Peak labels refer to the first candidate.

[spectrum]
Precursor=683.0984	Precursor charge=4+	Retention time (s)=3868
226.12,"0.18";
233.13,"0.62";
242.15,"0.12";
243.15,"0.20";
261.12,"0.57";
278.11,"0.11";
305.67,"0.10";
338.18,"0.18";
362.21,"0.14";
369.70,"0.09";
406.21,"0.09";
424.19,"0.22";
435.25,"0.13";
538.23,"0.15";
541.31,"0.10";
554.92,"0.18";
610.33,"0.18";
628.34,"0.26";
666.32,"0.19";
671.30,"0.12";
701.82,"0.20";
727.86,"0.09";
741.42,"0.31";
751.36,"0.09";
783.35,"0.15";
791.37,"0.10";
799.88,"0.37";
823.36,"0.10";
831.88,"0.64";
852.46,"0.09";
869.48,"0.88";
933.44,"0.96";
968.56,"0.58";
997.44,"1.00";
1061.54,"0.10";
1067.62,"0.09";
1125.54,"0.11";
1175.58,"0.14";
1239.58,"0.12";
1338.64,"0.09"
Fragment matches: 338.18 = y2 +YR; 997.44 = y8; 1125.54 = y9 +K; 1239.58 = y10 +N; 701.82 = y11++ +Y; 783.35 = y12++ +Y; 831.88 = y13++ +P; 554.92 = y13+++; 541.31 = b6; 628.34 = b7 +S; 741.42 = b8 +L; 869.48 = b9 +Q; 435.25 = b9++; 968.56 = b10 +V; 1067.62 = b11 +V; 933.44 = y8-CH4SO; 1061.54 = y9-CH4SO; 1175.58 = y10-CH4SO; 1338.64 = y11-CH4SO; 751.36 = y12-CH4SO++; 799.88 = y13-CH4SO++; 823.36 = y13-NH3++; 610.33 = b7-H2O; 305.67 = b7-H2O++; 362.21 = b8-H2O++; 852.46 = b9-NH3; 233.13 = internal PY-CO; 242.15 = internal LQ; 243.15 = internal NK; 261.12 = internal PY; 278.11 = internal YN; 406.21 = internal YNK; 424.19 = internal PYY; 538.23 = internal PYYN; 666.32 = internal PYYNK
First choice: KVGANASLQVVPYYNKPTQEGM(+15.99)YR - very strong, 99%
Modified residues: oxidation on M22; Molecular formula: C121H189N33O37S; Calculated monoisotopic mass: 2728.3643 Da; Precursor error: +0.1 ppm; Share of listed intensity explained: 94%; Backbone bonds with an ion: 12 of 23; Protein match: 4-hydroxy-tetrahydrodipicolinate synthase (dapA, Q1LPH2); Protein positions: 96-119; Organism: Cupriavidus metallidurans

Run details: Material from Cupriavidus metallidurans CH34 was analysed. The sample: medium: Tris-buffered mineral salt medium with sodium gluconate. Protease for the digest: trypsin. The instrument was Orbitrap Exploris 480, and the fragmentation method was HCD.